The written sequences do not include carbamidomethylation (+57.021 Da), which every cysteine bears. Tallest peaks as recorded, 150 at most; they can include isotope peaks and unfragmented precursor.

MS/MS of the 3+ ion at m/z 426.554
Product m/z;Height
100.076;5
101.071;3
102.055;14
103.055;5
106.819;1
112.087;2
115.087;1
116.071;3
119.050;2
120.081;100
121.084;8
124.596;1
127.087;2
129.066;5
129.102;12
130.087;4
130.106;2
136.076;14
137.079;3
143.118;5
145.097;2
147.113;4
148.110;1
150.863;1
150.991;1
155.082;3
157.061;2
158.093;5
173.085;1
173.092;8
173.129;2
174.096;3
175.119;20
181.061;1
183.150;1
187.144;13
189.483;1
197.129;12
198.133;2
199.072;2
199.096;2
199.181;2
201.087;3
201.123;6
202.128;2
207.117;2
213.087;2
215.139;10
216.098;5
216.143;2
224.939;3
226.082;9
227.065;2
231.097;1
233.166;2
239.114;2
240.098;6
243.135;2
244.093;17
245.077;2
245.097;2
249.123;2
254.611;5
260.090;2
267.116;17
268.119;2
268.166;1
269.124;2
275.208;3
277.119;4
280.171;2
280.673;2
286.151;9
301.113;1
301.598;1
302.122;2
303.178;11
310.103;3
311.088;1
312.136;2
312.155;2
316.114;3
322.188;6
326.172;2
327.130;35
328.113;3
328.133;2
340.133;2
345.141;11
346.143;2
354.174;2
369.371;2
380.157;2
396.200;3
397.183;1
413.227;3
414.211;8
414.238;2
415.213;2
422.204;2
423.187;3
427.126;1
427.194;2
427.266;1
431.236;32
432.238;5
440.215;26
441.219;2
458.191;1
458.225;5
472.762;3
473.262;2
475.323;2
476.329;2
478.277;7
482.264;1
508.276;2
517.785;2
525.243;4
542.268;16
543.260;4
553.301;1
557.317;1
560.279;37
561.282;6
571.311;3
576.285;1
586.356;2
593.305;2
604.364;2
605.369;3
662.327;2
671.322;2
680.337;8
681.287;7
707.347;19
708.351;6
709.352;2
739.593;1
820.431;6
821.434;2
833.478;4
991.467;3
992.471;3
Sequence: NETILFEQQR (confidence 0.99)
PTMs: none
Chemical formula: C55H88N16O19
Matched intensity: 64%
Bond coverage: 8 of 9
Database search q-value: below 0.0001
Neutral mass: 1276.640 Da
Peak identities:
101.071 Q immonium
102.055 E immonium
112.087 R-NH3 immonium
120.081 F immonium
121.084 F immonium 13C
158.093 y1-NH3
175.119 y1
187.144 TI-CO internal
197.129 TI-H2O internal
198.133 TI-H2O internal 13C
213.087 ET-H2O internal
215.139 TI internal
216.098 a2
216.143 TI internal 13C
226.082 b2-H2O
227.065 b2-NH3
231.097 ET internal
244.093 b2
245.097 b2 13C
249.123 FE-CO internal
277.119 FE internal
286.151 y2-NH3
303.178 y2
327.130 b3-H2O
328.113 b3-NH3
328.133 b3-H2O 13C
345.141 b3
346.143 b3 13C
354.174 y5(2+)
413.227 y3-H2O
414.211 y3-NH3
415.213 y3-NH3 13C
431.236 y3
432.238 y3 13C
440.215 b4-H2O
441.219 b4-H2O 13C
458.225 b4
517.785 y8(2+)
542.268 y4-H2O
553.301 b5-H2O
560.279 y4
561.282 y4 13C
571.311 b5
707.347 y5
708.351 y5 13C
709.352 y5 13C2
820.431 y6
821.434 y6 13C

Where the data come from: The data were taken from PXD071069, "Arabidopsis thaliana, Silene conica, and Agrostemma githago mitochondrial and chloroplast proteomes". Experimental condition: organism: Arabidopsis thaliana; strain: Col-0; material: purified chloroplasts from rosette leaves; time: about 9 weeks after sowing; medium: potting mix, short day (10 h light); extract: PreOmics iST lysis, S-trap tryptic digest. The protease used was trypsin. Instrument and fragmentation method: Q Exactive HF, HCD.